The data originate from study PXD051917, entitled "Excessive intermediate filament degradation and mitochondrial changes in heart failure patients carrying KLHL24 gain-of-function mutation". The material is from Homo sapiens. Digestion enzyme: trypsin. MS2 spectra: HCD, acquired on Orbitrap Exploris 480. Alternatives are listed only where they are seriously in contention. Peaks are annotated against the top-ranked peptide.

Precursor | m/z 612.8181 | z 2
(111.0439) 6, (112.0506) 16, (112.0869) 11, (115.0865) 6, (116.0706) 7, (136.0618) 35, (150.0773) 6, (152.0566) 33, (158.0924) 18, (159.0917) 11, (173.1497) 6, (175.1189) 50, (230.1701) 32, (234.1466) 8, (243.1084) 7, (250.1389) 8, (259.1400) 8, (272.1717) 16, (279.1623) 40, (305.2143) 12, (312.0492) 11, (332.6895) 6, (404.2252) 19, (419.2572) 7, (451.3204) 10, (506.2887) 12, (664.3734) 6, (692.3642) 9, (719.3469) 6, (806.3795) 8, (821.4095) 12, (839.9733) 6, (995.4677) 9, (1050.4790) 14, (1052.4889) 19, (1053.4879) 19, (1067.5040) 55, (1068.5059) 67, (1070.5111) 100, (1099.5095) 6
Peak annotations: y1 +R at 175.1189, y3 +QT at 404.2252, y5 +WE at 719.3469, y6 +S at 806.3795, b1 +(+304.21)-N at 419.2572, b2 +S at 506.2887, b3 +W at 692.3642, b4 +E at 821.4095, y1-NH3 at 158.0924, y2-NH3 at 259.1400, a3 at 664.3734, R-NH3 immonium at 112.0869, W immonium at 159.0917, intact tag at 305.2143
Best match: (+304.21)-NSWEQTR
Conf.: firm
Chemical formula: C46[13C]7H82N14[15N]2O17
Theoretical neutral mass: 1223.6219 Da
Error: -0.2 ppm
Bond coverage: 5 of 6
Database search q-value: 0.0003
Residues the ladder does not order: Q5-T6